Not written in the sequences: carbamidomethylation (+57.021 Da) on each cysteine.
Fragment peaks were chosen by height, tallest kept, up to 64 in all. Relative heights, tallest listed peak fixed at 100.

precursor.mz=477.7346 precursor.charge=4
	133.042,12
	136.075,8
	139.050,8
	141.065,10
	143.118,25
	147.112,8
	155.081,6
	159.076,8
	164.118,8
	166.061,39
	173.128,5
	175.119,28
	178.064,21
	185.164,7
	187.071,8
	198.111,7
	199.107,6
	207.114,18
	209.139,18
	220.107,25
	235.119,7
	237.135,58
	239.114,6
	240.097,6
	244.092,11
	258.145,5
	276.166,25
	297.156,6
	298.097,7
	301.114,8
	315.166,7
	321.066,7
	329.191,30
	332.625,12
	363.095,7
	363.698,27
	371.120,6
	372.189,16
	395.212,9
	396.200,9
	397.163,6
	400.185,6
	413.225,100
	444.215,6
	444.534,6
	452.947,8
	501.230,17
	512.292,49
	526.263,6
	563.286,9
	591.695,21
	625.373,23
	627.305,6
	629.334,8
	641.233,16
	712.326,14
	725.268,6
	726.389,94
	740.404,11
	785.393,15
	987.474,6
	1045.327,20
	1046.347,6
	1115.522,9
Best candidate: GEKGEPGGAGADGVPGKDGPR (99%)
Modified residues: none
Formula: C78H126N26O30
Calculated mass: 1906.9133 Da
Precursor mass error: -2.1 ppm
Explained intensity: 30%
Cleavages seen: 11 of 20
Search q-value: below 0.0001
Fragment matches:
	133.042,12 [?]
	136.075,8 [?]
	139.050,8 [?]
	141.065,10 [?]
	143.118,25 [?]
	147.112,8 [?]
	155.081,6 [?]
	159.076,8 [a2]
	164.118,8 [?]
	166.061,39 [?]
	173.128,5 [?]
	175.119,28 [y1]
	178.064,21 [?]
	185.164,7 [?]
	187.071,8 [b2]
	198.111,7 [?]
	199.107,6 [?]
	207.114,18 [?]
	209.139,18 [?]
	220.107,25 [?]
	235.119,7 [?]
	237.135,58 [?]
	239.114,6 [?]
	240.097,6 [?]
	244.092,11 [GAD internal]
	258.145,5 [?]
	276.166,25 [?]
	297.156,6 [b3-H2O]
	298.097,7 [?]
	301.114,8 [GADG internal]
	315.166,7 [b3]
	321.066,7 [?]
	329.191,30 [y3]
	332.625,12 [?]
	363.095,7 [?]
	363.698,27 [y7++]
	371.120,6 [?]
	372.189,16 [b4]
	395.212,9 [?]
	396.200,9 [?]
	397.163,6 [?]
	400.185,6 [?]
	413.225,100 [?]
	444.215,6 [y4]
	444.534,6 [?]
	452.947,8 [?]
	501.230,17 [b5]
	512.292,49 [?]
	526.263,6 [y11-NH3++]
	563.286,9 [y12++]
	591.695,21 [?]
	625.373,23 [?]
	627.305,6 [?]
	629.334,8 [y6]
	641.233,16 [?]
	712.326,14 [b8]
	725.268,6 [?]
	726.389,94 [y7]
	740.404,11 [?]
	785.393,15 [?]
	987.474,6 [?]
	1045.327,20 [?]
	1046.347,6 [?]
	1115.522,9 [?]
Another precursor seems to contribute: VHCCPHGASCDLVHTR (4+, m/z 477.21): 237.135 is b2, 276.166 is y2, 397.163 is b3, 413.225 is y3, 512.292 is y4, 625.373 is y5, 740.404 is y6, 1115.522 is y10

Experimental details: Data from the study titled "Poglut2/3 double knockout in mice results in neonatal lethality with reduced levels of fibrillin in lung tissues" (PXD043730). The analysed material came from Mus musculus. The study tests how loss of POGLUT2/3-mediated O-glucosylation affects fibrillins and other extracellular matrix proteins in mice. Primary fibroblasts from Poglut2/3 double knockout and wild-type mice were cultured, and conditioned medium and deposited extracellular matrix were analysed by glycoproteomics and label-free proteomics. Proteins were cut into peptides with trypsin. Note that the data were acquired on Q Exactive with HCD fragmentation.